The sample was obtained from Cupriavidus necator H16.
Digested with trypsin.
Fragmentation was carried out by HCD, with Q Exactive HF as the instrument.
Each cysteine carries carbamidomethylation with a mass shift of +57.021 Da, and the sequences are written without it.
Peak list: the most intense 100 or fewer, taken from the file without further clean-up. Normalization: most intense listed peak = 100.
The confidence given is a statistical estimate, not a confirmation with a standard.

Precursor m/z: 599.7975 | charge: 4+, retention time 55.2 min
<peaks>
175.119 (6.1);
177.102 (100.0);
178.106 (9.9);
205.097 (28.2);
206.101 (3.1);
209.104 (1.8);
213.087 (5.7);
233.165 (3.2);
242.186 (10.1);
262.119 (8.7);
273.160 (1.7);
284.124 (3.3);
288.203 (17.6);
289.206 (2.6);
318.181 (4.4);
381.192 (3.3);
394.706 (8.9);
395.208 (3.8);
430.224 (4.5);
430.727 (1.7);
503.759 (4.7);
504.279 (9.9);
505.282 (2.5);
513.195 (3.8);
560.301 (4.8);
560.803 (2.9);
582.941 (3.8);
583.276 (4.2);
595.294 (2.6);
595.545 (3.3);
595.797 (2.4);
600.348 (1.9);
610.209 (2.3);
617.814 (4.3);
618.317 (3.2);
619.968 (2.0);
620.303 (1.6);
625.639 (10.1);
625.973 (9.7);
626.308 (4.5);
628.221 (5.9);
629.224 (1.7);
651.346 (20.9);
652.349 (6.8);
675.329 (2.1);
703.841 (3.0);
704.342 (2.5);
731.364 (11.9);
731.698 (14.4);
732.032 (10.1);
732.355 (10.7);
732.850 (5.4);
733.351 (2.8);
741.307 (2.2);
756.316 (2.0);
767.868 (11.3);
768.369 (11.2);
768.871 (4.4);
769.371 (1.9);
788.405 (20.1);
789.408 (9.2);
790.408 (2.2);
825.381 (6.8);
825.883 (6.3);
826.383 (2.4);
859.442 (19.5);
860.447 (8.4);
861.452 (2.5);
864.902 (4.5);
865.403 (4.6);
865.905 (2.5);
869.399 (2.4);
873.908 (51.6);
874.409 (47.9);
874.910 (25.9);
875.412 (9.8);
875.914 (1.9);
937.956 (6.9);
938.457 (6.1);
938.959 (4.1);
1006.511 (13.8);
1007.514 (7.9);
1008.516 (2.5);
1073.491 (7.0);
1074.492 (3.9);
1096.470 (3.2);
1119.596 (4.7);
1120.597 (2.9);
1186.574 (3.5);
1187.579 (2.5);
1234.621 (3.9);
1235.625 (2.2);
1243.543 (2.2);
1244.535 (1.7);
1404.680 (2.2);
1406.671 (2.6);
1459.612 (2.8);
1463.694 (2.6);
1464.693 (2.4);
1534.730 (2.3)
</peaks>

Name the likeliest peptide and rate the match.
1. GFGFIKPDAGGDDLFAHFSEIR (very strong)

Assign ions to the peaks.
175.119	y1
288.203	y2
504.279	y4
651.346	y5
788.405	y6
394.706	y6++
859.442	y7
430.224	y7++
1006.511	y8
503.759	y8++
1119.596	y9
560.301	y9++
1234.621	y10
617.814	y10++
675.329	y11++
1406.671	y12
703.841	y12++
1463.694	y13
732.355	y13++
1534.730	y14
767.868	y14++
825.381	y15++
873.908	y16++
582.941	y16+++
937.956	y17++
625.639	y17+++
731.364	y20+++
205.097	b2
262.119	b3
864.902	b17-NH3++
177.102	a2
595.294	precursor-H2O++++
595.545	precursor-NH3++++
209.104	internal AH
213.087	internal PD
242.186	internal IK
284.124	internal PDA
318.181	internal GFI
513.195	internal PDAGGD
178.106	a2 13C
206.101	b2 13C
289.206	y2 13C
395.208	y6++ 13C
430.727	y7++ 13C
505.282	y4 13C
560.803	y9++ 13C
583.276	y16+++ 13C
595.797	precursor-NH3++++ 13C
618.317	y10++ 13C
625.973	y17+++ 13C
626.308	y17+++ 13C2
652.349	y5 13C
704.342	y12++ 13C
731.698	y20+++ 13C
732.032	y20+++ 13C2
732.850	y13++ 13C
733.351	y13++ 13C2
768.369	y14++ 13C
768.871	y14++ 13C2
769.371	y14++ 13C3
789.408	y6 13C
790.408	y6 13C2
825.883	y15++ 13C
826.383	y15++ 13C2
860.447	y7 13C
861.452	y7 13C2
865.403	b17-NH3++ 13C
865.905	b17-NH3++ 13C2
874.409	y16++ 13C
874.910	y16++ 13C2
875.412	y16++ 13C3
938.457	y17++ 13C
938.959	y17++ 13C2
1007.514	y8 13C
1008.516	y8 13C2
1120.597	y9 13C
1235.625	y10 13C
1464.693	y13 13C

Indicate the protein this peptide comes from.
Cold shock-like protein CspA (H16_B2579, Q0JY13), residues 31 to 52 (not unique: other genes encoding it, 1).

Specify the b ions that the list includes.
b2 and b3.

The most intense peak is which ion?
The signal at m/z 177.102 corresponds to a2, namely the first 2 residues (GF), charge 1+, minus CO.